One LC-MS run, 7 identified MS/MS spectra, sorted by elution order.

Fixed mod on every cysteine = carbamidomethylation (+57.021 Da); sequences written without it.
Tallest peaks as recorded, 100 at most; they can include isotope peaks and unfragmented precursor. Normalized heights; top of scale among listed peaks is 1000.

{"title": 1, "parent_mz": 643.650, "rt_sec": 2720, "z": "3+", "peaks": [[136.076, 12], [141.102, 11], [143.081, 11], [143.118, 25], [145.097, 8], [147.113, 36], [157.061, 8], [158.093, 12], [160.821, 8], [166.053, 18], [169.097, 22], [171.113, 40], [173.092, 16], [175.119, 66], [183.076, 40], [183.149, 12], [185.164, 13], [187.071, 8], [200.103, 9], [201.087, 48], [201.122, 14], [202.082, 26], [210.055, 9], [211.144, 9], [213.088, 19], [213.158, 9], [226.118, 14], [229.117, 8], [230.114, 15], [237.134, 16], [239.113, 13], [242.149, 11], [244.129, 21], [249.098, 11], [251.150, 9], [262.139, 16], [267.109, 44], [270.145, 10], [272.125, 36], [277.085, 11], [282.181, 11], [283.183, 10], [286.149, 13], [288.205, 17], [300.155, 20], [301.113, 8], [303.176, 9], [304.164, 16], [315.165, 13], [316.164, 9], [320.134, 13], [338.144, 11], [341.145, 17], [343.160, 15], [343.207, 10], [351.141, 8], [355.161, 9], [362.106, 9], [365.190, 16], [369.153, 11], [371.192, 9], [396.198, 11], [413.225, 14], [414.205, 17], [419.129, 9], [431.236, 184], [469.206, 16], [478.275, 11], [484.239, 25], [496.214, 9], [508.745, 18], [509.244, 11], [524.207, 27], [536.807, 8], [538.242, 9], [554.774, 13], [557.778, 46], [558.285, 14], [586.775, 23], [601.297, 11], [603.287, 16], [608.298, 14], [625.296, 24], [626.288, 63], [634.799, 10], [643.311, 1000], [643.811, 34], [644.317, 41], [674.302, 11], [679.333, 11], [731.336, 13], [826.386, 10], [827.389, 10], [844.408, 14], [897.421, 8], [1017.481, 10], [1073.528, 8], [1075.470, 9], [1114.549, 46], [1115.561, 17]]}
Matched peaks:
y1: 147.113
a2: 173.092
b2-H2O: 183.076
b2: 201.087
a3: 244.129
internal-ATP: 270.145
b3: 272.125
internal-TAAA: 315.165
y9++: 557.778
y10++: 608.298
b7-H2O: 625.296
y12++: 679.333
y9: 1114.549
y9 M+1: 1115.561
Suggested sequence: [Acetyl]-SAAQTAAATPAEQEEQRK
Match probability: 0.90

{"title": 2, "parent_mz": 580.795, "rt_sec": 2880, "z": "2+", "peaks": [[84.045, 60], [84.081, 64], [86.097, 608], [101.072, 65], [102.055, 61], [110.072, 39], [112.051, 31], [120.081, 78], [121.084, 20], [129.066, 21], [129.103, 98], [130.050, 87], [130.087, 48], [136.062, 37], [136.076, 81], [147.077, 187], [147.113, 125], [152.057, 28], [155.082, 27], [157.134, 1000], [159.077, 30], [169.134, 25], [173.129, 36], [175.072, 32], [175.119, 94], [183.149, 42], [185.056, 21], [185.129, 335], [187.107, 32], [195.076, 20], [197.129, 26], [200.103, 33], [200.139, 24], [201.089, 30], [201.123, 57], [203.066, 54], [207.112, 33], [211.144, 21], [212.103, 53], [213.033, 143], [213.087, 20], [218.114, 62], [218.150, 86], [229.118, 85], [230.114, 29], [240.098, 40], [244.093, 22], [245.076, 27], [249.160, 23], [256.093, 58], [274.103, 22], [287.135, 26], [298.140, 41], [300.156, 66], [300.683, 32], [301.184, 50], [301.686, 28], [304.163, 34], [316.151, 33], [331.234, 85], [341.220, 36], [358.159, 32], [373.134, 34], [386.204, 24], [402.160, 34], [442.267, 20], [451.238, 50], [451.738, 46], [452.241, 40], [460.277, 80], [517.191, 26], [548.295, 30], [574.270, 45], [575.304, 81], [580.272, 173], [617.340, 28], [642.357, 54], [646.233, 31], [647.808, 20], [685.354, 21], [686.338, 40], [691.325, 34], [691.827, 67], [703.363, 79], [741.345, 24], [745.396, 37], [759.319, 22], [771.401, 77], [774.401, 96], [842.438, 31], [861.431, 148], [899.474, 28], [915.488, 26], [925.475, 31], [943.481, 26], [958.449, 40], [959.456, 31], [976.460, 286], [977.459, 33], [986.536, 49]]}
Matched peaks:
immonium E-H2O: 84.045
immonium K-NH3: 84.081
immonium L/I: 86.097
immonium Q: 101.072
immonium E: 102.055
y1-H2O: 129.103
y1-NH3: 130.087
y1: 147.113
a2: 157.134
internal-SA: 159.077
internal-DS-CO: 175.072
internal-DS-H2O: 185.056
b2: 185.129
internal-AQ: 200.103
y2-H2O: 200.139
y2-NH3: 201.123
internal-DS: 203.066
y2: 218.150
internal-LD: 229.118
internal-QD: 244.093
internal-DE: 245.076
internal-DSA-H2O: 256.093
internal-DSA: 274.103
internal-SAQ: 287.135
internal-LDS-H2O: 298.140
b3: 300.156
internal-LDS: 316.151
y3: 331.234
internal-DEL: 358.159
internal-QDE: 373.134
internal-DSAQ: 402.160
y4-H2O: 442.267
y4: 460.277
y5: 575.304
y6-H2O: 685.354
y6-NH3: 686.338
y6: 703.363
y7: 774.401
y8: 861.431
y9-H2O: 958.449
y9-H2O M+1: 959.456
y9: 976.460
y9 M+1: 977.459
Suggested sequence: ALDSAQDELAK
Match probability: 0.99

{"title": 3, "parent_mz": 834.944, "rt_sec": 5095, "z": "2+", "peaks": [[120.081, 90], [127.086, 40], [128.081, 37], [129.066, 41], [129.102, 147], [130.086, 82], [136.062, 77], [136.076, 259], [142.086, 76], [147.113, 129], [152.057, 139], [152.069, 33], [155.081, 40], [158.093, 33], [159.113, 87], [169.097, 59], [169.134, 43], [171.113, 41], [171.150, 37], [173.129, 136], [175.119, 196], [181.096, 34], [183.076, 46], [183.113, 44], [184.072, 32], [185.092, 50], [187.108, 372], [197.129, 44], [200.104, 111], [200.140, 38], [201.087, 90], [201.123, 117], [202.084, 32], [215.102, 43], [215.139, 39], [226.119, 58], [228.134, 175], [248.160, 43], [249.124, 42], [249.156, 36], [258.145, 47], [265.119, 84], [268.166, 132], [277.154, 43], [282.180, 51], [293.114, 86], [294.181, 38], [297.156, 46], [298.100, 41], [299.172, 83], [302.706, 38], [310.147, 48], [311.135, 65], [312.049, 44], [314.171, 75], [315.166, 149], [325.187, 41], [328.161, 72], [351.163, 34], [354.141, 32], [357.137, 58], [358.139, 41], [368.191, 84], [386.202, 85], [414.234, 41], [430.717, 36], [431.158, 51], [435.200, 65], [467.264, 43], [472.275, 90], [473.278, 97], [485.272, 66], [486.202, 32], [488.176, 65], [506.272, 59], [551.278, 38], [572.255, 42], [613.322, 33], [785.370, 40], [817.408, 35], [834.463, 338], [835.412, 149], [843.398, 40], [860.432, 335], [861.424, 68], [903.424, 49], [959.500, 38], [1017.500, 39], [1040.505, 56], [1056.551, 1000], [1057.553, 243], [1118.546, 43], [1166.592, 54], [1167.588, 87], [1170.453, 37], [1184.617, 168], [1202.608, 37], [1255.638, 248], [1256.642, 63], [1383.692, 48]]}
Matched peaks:
y1-NH3: 158.093
a2: 159.113
b2-H2O: 169.097
y1: 175.119
b2: 187.108
b3-H2O: 268.166
internal-PVP: 294.181
internal-AQP: 297.156
internal-VQA: 299.172
internal-SVQ: 315.166
internal-QPV: 325.187
internal-QAQ: 328.161
internal-SVQA: 386.202
b4: 414.234
y7++: 430.717
b5-H2O: 467.264
b5: 485.272
internal-PQEM: 486.202
y4: 506.272
internal-PVPQE: 551.278
b6: 613.322
y7-NH3: 843.398
y7: 860.432
y8: 959.500
y9: 1056.551
y9 M+1: 1057.553
y10-H2O: 1166.592
y10-NH3: 1167.588
y10: 1184.617
y11: 1255.638
y11 M+1: 1256.642
y12: 1383.692
Suggested sequence: VSVQAQPVPQEMVTR
Match probability: 0.99

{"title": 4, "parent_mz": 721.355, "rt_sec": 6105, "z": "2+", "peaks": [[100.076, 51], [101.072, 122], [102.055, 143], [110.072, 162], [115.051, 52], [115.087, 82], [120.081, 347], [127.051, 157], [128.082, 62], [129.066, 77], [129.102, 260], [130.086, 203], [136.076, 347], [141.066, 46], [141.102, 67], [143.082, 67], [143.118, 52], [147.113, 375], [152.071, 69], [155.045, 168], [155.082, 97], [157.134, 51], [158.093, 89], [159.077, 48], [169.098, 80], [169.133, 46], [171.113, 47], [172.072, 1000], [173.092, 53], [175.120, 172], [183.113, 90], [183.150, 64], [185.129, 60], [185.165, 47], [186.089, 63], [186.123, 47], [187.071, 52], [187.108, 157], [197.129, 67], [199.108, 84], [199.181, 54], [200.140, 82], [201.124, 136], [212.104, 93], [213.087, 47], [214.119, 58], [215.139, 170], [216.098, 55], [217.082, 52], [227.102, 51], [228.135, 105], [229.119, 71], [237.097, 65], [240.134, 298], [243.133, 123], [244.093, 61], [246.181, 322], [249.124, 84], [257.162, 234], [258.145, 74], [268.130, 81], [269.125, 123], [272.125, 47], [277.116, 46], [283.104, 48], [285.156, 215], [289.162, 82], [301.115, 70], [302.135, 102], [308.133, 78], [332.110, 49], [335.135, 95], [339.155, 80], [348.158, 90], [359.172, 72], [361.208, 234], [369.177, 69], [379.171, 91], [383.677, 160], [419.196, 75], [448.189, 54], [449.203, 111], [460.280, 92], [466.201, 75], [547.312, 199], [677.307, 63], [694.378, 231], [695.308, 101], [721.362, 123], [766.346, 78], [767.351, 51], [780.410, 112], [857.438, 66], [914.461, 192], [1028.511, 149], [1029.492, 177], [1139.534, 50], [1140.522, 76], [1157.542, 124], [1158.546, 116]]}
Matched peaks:
immonium E: 102.055
immonium F: 120.081
y1-H2O: 129.102
y1-NH3: 130.086
immonium Y: 136.076
y1: 147.113
b2-NH3: 155.045
internal-SV-H2O: 169.098
b2: 172.072
internal-SV: 187.108
internal-NI-CO: 200.140
internal-IE-CO: 215.139
internal-EN-CO: 216.098
internal-NI: 228.135
internal-IE: 243.133
internal-EN: 244.093
y2: 246.181
a3: 257.162
b3-NH3: 268.130
internal-ENG-H2O: 283.104
b3: 285.156
internal-ENG: 301.115
internal-SVD: 302.135
internal-NGY: 335.135
y3: 361.208
internal-FSVD: 449.203
y4: 460.280
y5: 547.312
y6: 694.378
y7: 857.438
y8: 914.461
y9: 1028.511
y10-H2O: 1139.534
y10-NH3: 1140.522
y10: 1157.542
y10 M+1: 1158.546
Suggested sequence: GNIENGYFSVDVK
Match probability: 0.99

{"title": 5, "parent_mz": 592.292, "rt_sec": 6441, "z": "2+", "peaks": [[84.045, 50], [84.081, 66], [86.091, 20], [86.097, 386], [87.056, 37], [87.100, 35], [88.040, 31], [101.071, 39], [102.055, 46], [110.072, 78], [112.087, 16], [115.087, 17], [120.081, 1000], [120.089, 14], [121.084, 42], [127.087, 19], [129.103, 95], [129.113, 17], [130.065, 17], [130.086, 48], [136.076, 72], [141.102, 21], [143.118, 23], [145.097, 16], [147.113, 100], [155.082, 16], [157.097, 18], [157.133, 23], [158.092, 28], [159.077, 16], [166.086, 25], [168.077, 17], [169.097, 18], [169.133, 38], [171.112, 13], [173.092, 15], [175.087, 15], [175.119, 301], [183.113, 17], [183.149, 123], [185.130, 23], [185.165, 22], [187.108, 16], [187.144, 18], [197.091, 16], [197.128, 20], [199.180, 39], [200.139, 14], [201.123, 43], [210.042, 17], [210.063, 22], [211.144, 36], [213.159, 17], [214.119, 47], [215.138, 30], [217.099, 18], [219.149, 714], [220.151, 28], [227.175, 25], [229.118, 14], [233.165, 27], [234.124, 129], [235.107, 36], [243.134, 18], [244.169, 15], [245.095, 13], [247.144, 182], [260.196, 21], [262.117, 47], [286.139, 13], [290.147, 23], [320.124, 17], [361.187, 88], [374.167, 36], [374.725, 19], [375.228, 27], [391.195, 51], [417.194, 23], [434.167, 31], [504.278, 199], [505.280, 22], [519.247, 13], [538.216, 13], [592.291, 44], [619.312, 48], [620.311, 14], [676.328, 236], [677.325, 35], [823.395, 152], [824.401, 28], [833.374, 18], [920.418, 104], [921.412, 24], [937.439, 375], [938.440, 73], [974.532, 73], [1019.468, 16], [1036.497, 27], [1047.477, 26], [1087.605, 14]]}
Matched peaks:
immonium L/I: 86.097
immonium N: 87.056
immonium L/I M+1: 87.100
immonium D: 88.040
immonium R-NH3: 112.087
immonium F: 120.081
immonium F M+1: 121.084
immonium R: 129.113
y1-NH3: 158.092
y1: 175.119
internal-IT-CO: 187.144
internal-IT-H2O: 197.128
internal-DI-CO: 201.123
internal-VN: 214.119
internal-IT: 215.138
a2: 219.149
a2 M+1: 220.151
internal-DI: 229.118
internal-NF-CO: 234.124
b2: 247.144
internal-NF: 262.117
internal-GDI: 286.139
y2: 290.147
internal-FGD: 320.124
b3: 361.187
y3-NH3: 374.167
y3: 391.195
internal-NFGD: 434.167
y4: 504.278
y4 M+1: 505.280
p++: 592.291
y5: 619.312
y5 M+1: 620.311
y6: 676.328
y6 M+1: 677.325
y7: 823.395
y7 M+1: 824.401
y8-NH3: 920.418
y8: 937.439
y8 M+1: 938.440
Suggested sequence: FVNFGDITDR
Match probability: 0.99

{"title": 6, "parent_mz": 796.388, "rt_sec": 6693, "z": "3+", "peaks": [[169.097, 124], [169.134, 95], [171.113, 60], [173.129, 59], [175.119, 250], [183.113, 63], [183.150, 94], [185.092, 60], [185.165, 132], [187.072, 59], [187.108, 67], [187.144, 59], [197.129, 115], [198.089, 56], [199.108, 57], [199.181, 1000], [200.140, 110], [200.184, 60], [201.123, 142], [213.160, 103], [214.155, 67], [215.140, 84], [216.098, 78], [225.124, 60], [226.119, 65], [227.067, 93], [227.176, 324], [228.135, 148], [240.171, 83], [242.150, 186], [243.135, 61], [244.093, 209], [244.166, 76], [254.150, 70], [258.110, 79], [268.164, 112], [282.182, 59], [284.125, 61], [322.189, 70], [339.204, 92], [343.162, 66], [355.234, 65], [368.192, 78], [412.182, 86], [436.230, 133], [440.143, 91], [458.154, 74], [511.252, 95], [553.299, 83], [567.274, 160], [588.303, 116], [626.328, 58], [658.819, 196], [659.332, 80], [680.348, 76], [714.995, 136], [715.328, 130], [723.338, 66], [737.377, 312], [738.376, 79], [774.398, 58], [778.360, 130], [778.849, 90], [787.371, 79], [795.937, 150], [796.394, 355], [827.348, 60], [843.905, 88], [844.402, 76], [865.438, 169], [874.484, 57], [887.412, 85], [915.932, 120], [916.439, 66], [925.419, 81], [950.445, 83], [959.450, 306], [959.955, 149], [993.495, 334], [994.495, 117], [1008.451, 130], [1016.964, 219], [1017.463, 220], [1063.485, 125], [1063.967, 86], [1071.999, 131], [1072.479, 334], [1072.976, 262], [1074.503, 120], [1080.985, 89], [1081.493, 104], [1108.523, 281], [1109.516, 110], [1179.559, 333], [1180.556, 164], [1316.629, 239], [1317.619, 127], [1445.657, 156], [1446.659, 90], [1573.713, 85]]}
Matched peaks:
internal-GL: 171.113
internal-SL-CO: 173.129
y1: 175.119
internal-SL-H2O: 183.113
internal-AD: 187.072
a2: 199.181
a2 M+1: 200.184
internal-SL: 201.123
internal-IQ-CO: 214.155
internal-QD-CO: 216.098
b2: 227.176
internal-IQ: 242.150
internal-QD: 244.093
internal-QE: 258.110
y2: 322.189
b3: 355.234
y3: 436.230
y4: 567.274
y12++: 658.819
y5: 680.348
y13++: 723.338
y6: 737.377
y6 M+1: 738.376
y14-H2O++: 778.360
y14-NH3++: 778.849
y14++: 787.371
y15++: 843.905
y15++ M+1: 844.402
y7: 865.438
y16++: 887.412
y17++: 915.932
y17++ M+1: 916.439
y18-H2O++: 950.445
y18++: 959.450
y18++ M+1: 959.955
y9: 993.495
y9 M+1: 994.495
y19-NH3++: 1008.451
y19++: 1016.964
y19++ M+1: 1017.463
y20-H2O++: 1071.999
y20-NH3++: 1072.479
y20-NH3++ M+1: 1072.976
y20++: 1080.985
y20++ M+1: 1081.493
y10: 1108.523
y11: 1179.559
y11 M+1: 1180.556
y12: 1316.629
y13: 1445.657
y13 M+1: 1446.659
y14: 1573.713
Suggested sequence: LIQDSGSLQEHADGAQGLMNFR
Match probability: 0.99

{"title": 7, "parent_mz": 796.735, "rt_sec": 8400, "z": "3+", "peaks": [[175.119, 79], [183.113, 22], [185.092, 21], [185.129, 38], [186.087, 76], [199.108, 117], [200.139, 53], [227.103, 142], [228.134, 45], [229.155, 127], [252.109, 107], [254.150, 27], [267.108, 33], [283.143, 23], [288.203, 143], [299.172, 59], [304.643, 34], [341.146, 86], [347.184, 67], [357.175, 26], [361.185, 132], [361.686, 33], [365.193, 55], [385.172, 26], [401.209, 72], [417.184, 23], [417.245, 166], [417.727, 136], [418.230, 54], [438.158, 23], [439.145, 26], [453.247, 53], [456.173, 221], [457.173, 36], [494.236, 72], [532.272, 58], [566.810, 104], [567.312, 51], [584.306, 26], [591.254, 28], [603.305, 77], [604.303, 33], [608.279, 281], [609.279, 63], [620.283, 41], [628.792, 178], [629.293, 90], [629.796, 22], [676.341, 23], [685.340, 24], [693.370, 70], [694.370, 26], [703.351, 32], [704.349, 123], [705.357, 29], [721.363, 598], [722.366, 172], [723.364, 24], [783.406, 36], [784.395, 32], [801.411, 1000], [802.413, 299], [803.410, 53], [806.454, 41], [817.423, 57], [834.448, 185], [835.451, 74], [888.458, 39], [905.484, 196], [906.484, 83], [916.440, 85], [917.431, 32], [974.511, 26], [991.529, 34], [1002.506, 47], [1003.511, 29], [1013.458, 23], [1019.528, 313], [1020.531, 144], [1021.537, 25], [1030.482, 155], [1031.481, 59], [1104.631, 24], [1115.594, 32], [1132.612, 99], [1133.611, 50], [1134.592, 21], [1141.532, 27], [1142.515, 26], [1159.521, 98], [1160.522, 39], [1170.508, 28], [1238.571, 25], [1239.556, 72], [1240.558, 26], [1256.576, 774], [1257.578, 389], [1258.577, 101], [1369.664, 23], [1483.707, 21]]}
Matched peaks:
y1: 175.119
internal-LA: 185.129
internal-AN: 186.087
internal-PT: 199.108
internal-NL-CO: 200.139
internal-PE: 227.103
internal-NL: 228.134
b2: 252.109
y2: 288.203
internal-LAN: 299.172
b5++: 304.643
internal-PEN: 341.146
b3-H2O: 347.184
internal-NLE: 357.175
b6++: 361.185
b6++ M+1: 361.686
b3: 365.193
internal-DPTA: 385.172
y7++: 401.209
y3: 417.245
b7++: 417.727
b7++ M+1: 418.230
b8++: 453.247
internal-PEND: 456.173
internal-PEND M+1: 457.173
b4: 494.236
y4: 532.272
b10++: 566.810
b10++ M+1: 567.312
b5-NH3: 591.254
y5: 603.305
y5 M+1: 604.303
b5: 608.279
b5 M+1: 609.279
y11-NH3++: 620.283
y11++: 628.792
y11++ M+1: 629.293
y11++ M+2: 629.796
y12++: 685.340
a6: 693.370
a6 M+1: 694.370
b6-H2O: 703.351
b6: 721.363
b6 M+1: 722.366
b6 M+2: 723.364
y7-H2O: 783.406
y7: 801.411
y7 M+1: 802.413
y7 M+2: 803.410
a7: 806.454
b7-NH3: 817.423
b7: 834.448
b7 M+1: 835.451
b8-NH3: 888.458
b8: 905.484
b8 M+1: 906.484
y8: 916.440
a9: 991.529
b9-NH3: 1002.506
b9-NH3 M+1: 1003.511
y9-NH3: 1013.458
b9: 1019.528
b9 M+1: 1020.531
b9 M+2: 1021.537
y9: 1030.482
y9 M+1: 1031.481
b10-NH3: 1115.594
b10: 1132.612
b10 M+1: 1133.611
y10: 1159.521
y10 M+1: 1160.522
y11-H2O: 1238.571
y11-NH3: 1239.556
y11-NH3 M+1: 1240.558
y11: 1256.576
y11 M+1: 1257.578
y11 M+2: 1258.577
y12: 1369.664
y13: 1483.707
Suggested sequence: HNLENLLANLPENDPTADELR
Match probability: 0.99

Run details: The study covers Caenorhabditis elegans and Homo sapiens. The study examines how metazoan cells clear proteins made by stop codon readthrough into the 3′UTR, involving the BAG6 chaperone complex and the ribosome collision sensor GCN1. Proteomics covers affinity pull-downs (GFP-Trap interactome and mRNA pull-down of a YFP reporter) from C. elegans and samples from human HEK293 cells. The protease used was trypsin. Fragmentation: HCD; instrument: Q Exactive HF.